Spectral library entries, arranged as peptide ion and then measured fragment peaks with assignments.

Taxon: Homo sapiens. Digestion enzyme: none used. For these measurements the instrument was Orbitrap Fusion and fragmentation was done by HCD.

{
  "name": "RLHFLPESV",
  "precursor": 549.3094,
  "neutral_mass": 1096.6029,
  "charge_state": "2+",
  "Mz": [84.081, 86.096, 110.071, 112.087, 118.086, 120.081, 129.102, 136.076, 143.118, 159.113, 166.053, 171.113, 173.092, 185.165, 187.108, 199.108, 199.181, 200.140, 205.119, 213.160, 225.172, 227.103, 237.091, 249.160, 251.151, 253.166, 270.193, 276.102, 277.664, 296.125, 314.135, 334.206, 379.257, 389.186, 390.226, 407.253, 413.204, 431.215, 433.213, 443.264, 447.254, 481.765, 490.770, 509.300, 526.326, 537.294, 538.771, 539.273, 540.303, 544.300, 552.250, 554.321, 622.383, 637.339, 639.410, 665.334, 667.405, 861.455, 865.505, 885.521, 893.500, 926.494, 932.491, 980.530],
  "int": [45, 296, 114, 51, 142, 314, 74, 91, 67, 77, 190, 51, 71, 50, 36, 198, 33, 50, 197, 40, 60, 343, 200, 36, 40, 40, 39, 39, 54, 66, 167, 77, 52, 41, 61, 243, 79, 377, 231, 103, 90, 37, 119, 36, 223, 42, 103, 124, 67, 38, 52, 303, 49, 40, 519, 205, 999, 80, 104, 83, 227, 33, 58, 43],
  "label": ["", "imm L/I", "imm H", "imm R-NH3", "y1+", "imm F", "", "", "", "", "", "", "", "", "y2-H2O+", "internal PE-CO", "", "", "y2+", "", "", "internal PE", "", "", "internal LH", "b2-NH3+", "b2+", "", "b4++", "internal PES-H2O", "internal PES", "b5++", "a3+", "", "b3-NH3+", "b3+", "y4-H2O+", "y4+", "", "", "b7++", "b8-H2O++", "b8++", "", "a4+", "b4-NH3+", "", "", "precursor-H2O++", "y5+", "", "b4+", "", "", "a5+", "", "b5+", "", "a7+", "", "b7+", "", "", "b8+"]
}
Certainty: near certain

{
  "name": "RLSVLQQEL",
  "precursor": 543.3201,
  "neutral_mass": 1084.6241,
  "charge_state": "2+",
  "Mz": [84.044, 84.081, 86.096, 87.055, 101.071, 102.055, 110.071, 118.086, 120.081, 129.066, 129.102, 132.102, 136.076, 142.110, 159.113, 173.129, 183.113, 187.108, 187.144, 197.129, 201.124, 219.134, 225.171, 240.098, 241.082, 242.150, 243.134, 258.109, 261.145, 281.150, 349.222, 357.226, 371.193, 389.204, 413.252, 428.299, 456.294, 470.261, 477.773, 484.258, 485.283, 516.315, 517.263, 521.746, 534.311, 534.806, 541.383, 569.378, 586.405, 598.369, 669.442, 697.436, 711.452, 797.500, 803.441, 804.445, 825.495, 840.495, 842.405, 867.462, 898.485, 926.541, 954.537, 967.507],
  "int": [404, 155, 999, 52, 273, 156, 90, 179, 126, 82, 190, 340, 458, 52, 265, 108, 58, 76, 59, 138, 85, 102, 65, 119, 86, 62, 270, 117, 108, 79, 70, 81, 108, 109, 111, 186, 448, 80, 531, 80, 52, 52, 68, 58, 150, 211, 210, 620, 75, 97, 139, 719, 133, 149, 75, 205, 418, 119, 96, 83, 128, 67, 236, 104],
  "label": ["imm E-H2O", "", "imm L/I", "", "imm Q", "imm E", "", "", "", "", "", "y1+", "", "", "internal SV-CO", "internal LS-CO", "internal LS-H2O", "internal SV", "", "", "internal LS", "", "", "internal QE-H2O", "", "internal LQ", "y2-H2O+", "internal QE", "y2+", "", "b6++", "b3+", "y3-H2O+", "y3+", "b7++", "a4+", "b4+", "", "b8++", "", "", "", "y4+", "", "precursor-H2O++", "precursor-NH3++", "a5+", "b5+", "", "", "a6+", "b6+", "", "a7+", "", "", "b7+", "", "", "", "", "a8+", "b8+", ""]
}
Certainty: near certain

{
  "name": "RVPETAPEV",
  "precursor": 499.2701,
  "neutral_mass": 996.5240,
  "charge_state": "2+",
  "Mz": [84.044, 84.081, 86.096, 101.071, 110.071, 118.086, 129.102, 132.102, 136.076, 157.133, 183.113, 185.128, 199.108, 211.155, 227.103, 228.182, 229.118, 230.081, 239.114, 239.150, 240.098, 247.129, 256.177, 266.125, 300.156, 326.171, 344.182, 370.209, 371.192, 376.209, 397.183, 407.696, 415.219, 425.178, 433.212, 440.730, 442.205, 454.277, 482.272, 489.755, 490.253, 525.278, 539.293, 553.237, 555.326, 565.310, 570.262, 582.336, 583.321, 605.341, 610.330, 626.362, 636.346, 654.357, 681.294, 697.361, 737.357, 742.359, 794.376, 795.364, 812.389, 852.456, 865.416, 880.451],
  "int": [49, 29, 548, 46, 192, 150, 39, 50, 51, 595, 34, 242, 147, 79, 279, 40, 96, 25, 40, 30, 30, 25, 64, 56, 75, 56, 559, 26, 39, 36, 34, 39, 26, 44, 75, 63, 38, 26, 75, 32, 99, 46, 29, 82, 35, 83, 24, 56, 121, 32, 58, 320, 29, 999, 58, 63, 29, 26, 25, 82, 379, 65, 39, 235],
  "label": ["imm E-H2O", "", "", "", "", "y1+", "", "", "", "", "", "", "", "", "", "a2+", "y2-H2O+", "", "", "b2-NH3+", "", "y2+", "b2+", "", "", "y3-H2O+", "y3+", "", "", "b7++", "", "", "y4+", "", "", "b8++", "", "a4+", "b4+", "", "", "", "", "", "a5+", "b5-H2O+", "", "", "b5+", "", "", "a6+", "b6-H2O+", "b6+", "", "", "", "y7+", "", "", "", "a8+", "", "b8+"]
}
Certainty: near certain